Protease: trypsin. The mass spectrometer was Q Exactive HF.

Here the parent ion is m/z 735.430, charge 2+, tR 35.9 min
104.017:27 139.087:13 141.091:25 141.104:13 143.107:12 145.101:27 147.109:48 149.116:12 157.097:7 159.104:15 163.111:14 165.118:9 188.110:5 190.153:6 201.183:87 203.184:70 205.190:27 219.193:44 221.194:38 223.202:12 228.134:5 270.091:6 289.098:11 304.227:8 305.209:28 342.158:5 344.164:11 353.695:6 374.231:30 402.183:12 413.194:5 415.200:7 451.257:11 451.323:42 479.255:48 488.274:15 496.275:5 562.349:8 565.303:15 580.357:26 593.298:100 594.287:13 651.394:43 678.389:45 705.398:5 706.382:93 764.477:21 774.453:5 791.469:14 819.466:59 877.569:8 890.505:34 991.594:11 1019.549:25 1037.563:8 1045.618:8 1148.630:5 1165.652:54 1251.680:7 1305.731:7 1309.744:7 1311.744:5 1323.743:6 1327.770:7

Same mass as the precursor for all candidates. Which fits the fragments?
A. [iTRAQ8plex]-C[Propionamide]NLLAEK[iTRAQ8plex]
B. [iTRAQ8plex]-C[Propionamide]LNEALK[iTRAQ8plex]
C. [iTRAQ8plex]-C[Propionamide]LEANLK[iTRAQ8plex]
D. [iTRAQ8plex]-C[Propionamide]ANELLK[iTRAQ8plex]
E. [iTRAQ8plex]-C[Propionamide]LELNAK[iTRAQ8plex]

A: [iTRAQ8plex]-C[Propionamide]NLLAEK[iTRAQ8plex].

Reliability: 90%
Fragment ions: y2 (580.357), y3 (651.394), y4 (764.477), y5 (877.569), y6 (991.594), b1 (479.255), b2 (593.298), b3 (706.382), b4 (819.466), b5 (890.505), b6 (1019.549), y2-H2O (562.349), y4-NH3^2 (374.231), a1 (451.257), a2 (565.303), a3 (678.389), a4 (791.469), int. NL (228.134), cleaved tag (305.209)